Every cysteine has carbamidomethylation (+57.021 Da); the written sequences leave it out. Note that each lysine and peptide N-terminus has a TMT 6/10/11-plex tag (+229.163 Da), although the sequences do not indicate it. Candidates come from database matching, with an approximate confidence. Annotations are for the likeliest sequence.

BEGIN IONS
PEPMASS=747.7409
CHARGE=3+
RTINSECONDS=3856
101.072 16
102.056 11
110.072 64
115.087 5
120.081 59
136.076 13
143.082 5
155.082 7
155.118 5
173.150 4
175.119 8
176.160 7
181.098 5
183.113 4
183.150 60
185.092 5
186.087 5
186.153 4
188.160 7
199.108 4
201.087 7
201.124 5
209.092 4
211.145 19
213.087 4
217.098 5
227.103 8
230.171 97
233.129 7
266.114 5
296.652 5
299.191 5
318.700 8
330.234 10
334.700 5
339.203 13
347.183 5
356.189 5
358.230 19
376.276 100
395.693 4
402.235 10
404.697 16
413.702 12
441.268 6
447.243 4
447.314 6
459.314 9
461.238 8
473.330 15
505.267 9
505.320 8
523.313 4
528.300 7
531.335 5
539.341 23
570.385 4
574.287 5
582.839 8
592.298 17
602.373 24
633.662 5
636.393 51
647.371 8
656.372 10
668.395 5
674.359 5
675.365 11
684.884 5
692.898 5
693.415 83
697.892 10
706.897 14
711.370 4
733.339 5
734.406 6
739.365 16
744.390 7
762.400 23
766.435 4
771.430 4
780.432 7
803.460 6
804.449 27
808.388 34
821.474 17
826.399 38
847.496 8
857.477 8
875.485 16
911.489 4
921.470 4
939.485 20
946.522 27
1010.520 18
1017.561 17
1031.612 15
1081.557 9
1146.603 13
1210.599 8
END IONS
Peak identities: [(101.07, "imm(Q)"), (102.06, "imm(E)"), (115.09, "internal AA-28"), (120.08, "imm(F)"), (136.08, "imm(Y)"), (143.08, "internal AA"), (155.08, "internal GP"), (183.11, "internal SL-18"), (183.15, "internal PI-28"), (186.09, "internal QG"), (199.11, "internal EP-28"), (201.09, "internal AE"), (201.12, "internal SL"), (209.09, "internal EP-18"), (211.15, "internal PI"), (227.10, "internal EP"), (230.17, "whole tag"), (318.70, "y3^2"), (330.23, "a1"), (339.20, "internal PIQ"), (358.23, "b1"), (376.28, "y1"), (441.27, "b2-64"), (505.27, "b2"), (528.30, "b3-64"), (539.34, "y2"), (574.29, "b3-18"), (592.30, "b3"), (636.39, "y3"), (675.37, "b4-64"), (693.42, "y4"), (711.37, "a4"), (739.37, "b4"), (762.40, "b5-64"), (804.45, "y5-17"), (808.39, "b5-18"), (821.47, "y5"), (826.40, "b5"), (875.49, "b6-64"), (911.49, "a6"), (921.47, "b6-18"), (939.49, "b6"), (946.52, "b7-64"), (1010.52, "b7"), (1017.56, "b8-64"), (1031.61, "y7"), (1081.56, "b8"), (1146.60, "b9-64"), (1210.60, "b9")]
Call: QM[Oxidation]SFSLAAEPIQGPYK (almost certain, 99%)
Backbone bonds with an ion: 14 of 15

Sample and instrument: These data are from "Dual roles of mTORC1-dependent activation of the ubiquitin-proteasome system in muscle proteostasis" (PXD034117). The sample material stems from Mus musculus. The sample: material: skeletal muscle. Digest: trypsin. MS instrument: Q Exactive HF.